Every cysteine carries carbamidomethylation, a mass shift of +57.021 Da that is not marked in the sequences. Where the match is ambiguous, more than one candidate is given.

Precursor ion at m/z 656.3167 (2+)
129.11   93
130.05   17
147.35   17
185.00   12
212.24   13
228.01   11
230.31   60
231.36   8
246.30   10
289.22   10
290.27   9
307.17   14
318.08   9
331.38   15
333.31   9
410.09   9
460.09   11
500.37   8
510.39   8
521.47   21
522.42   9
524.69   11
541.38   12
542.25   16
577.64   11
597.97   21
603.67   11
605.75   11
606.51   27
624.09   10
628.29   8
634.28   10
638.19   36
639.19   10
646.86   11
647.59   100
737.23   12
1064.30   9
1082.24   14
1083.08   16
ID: TKTEN(+0.98)SESTSVK
Probability: 95%
Modified residues: deamidation on N5
Error: -1.0 ppm
Explained intensity: 48%
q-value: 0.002
Protein match: Thymocyte nuclear protein 1 (Thyn1, Q91YJ3)
Taxon: Mus musculus
Precursor neutral mass: 1310.619 Da
Annotation:
y1-H2O	129.11
y1	147.35
b2-H2O	212.24
b2	230.31
y2	246.30
b3	331.38
y3	333.31
y5	521.47
y5 iso1	522.42
prec-H2O^2	647.59

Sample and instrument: Organisms in this study: Homo sapiens and Mus musculus. Proteolysis was carried out with trypsin. The spectra come from Orbitrap Fusion Lumos, and fragmentation was by HCD. Fragment masses are of low resolution, good to about 0.5 m/z.